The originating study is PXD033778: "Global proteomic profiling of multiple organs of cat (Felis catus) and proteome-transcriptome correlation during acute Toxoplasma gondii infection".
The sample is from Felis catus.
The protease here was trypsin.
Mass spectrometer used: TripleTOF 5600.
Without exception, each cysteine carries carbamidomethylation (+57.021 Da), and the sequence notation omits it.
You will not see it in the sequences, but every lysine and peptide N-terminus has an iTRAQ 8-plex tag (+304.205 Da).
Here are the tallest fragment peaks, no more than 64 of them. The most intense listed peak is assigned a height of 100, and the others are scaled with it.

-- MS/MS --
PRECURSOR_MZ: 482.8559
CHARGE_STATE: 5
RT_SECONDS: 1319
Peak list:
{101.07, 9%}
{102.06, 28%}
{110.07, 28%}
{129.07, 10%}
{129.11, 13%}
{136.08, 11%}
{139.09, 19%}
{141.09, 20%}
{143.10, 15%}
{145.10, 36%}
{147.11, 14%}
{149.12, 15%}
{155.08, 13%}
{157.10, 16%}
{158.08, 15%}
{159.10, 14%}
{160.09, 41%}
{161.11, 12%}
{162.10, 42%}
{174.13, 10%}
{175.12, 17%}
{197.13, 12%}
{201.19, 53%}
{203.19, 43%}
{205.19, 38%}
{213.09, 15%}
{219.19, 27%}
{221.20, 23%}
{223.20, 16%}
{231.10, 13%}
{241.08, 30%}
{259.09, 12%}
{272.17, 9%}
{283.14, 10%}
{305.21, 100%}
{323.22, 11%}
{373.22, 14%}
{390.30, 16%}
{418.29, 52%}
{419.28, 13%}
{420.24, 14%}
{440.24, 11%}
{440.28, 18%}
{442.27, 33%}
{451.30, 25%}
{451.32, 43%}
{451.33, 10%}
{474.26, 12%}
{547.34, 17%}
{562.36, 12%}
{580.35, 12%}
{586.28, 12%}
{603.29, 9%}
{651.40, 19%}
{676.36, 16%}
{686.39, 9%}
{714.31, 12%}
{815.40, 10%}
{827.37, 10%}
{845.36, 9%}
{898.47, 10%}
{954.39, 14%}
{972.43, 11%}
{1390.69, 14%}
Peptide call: LEEEEDRGQQLQAEK
Confidence: 99%
Competing matches: none
PTMs: only the fixed ones
Precursor mass error: -6.9 ppm
Intensity explained: 23%
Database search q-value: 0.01
Protein: Myosin heavy chain 11 (MYH11, A0ABI7XLU1)
Residues: 938-952
Marked peaks: y1 +K = 451.32 | y2 +E = 580.35 | y3 +A = 651.40 | b1 +L = 418.29 | b2 +E = 547.34 | b7++ = 603.29 | b9 +GQ = 1390.69 | y2-H2O = 562.36 | a1 = 390.30 | cleaved tag = 305.21